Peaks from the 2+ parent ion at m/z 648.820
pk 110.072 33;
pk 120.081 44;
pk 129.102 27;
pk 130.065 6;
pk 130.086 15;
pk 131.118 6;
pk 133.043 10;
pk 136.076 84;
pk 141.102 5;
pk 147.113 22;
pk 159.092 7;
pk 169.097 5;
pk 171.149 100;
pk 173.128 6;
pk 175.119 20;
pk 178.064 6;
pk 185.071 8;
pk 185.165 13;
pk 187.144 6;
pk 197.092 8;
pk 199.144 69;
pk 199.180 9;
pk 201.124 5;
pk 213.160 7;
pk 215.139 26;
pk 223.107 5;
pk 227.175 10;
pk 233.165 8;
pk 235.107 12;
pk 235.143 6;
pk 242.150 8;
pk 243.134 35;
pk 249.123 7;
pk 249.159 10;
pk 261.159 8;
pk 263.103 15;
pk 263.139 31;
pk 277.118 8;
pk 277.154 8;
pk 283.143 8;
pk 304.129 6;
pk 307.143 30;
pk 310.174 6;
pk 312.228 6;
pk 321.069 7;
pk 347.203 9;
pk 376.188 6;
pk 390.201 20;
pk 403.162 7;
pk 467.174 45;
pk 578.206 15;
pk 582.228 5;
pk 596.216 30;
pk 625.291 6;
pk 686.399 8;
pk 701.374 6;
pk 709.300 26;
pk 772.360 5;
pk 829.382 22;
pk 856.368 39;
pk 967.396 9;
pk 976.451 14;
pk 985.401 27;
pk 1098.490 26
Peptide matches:
1. VVIEFLEC(cam)C(cam)K	secure
Formula: C57H93N13O17S2; Share of listed intensity explained: 62%; Backbone bonds with an ion: 8 of 9; Precursor neutral mass: 1295.625 Da; Residues whose order the peaks leave open: none
Fragment matches:
120.081,imm. F
129.102,y1-18
130.086,y1-17
133.043,imm. C(cam)
147.113,y1
171.149,a2
185.165,internal VI-28
199.144,b2
213.160,internal VI
215.139,internal IE-28
233.165,internal FL-28
243.134,internal IE
249.123,internal EF-28
261.159,internal FL
277.118,internal EF
307.143,y2
312.228,b3
321.069,internal C(cam)C(cam)
390.201,internal IEF
403.162,internal LEC(cam)
467.174,y3
578.206,y4-18
596.216,y4
709.300,y5
856.368,y6
967.396,y7-18
985.401,y7
1098.490,y8

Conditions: The study's record names Spodoptera frugiperda and Trichoplusia ni. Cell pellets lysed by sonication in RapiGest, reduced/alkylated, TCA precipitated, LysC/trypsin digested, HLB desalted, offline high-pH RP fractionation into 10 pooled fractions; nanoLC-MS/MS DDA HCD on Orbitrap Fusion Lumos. Sample conditions: strain: Sf21; material: cells; extract: tryptic peptides, high pH reversed-phase prefractionated; method: MaxQuant Andromeda peak list, HCD FTMS. Digestion protease: trypsin. Peaks come from MaxQuant's processed lists, in which most multiply charged fragments are given as 1+.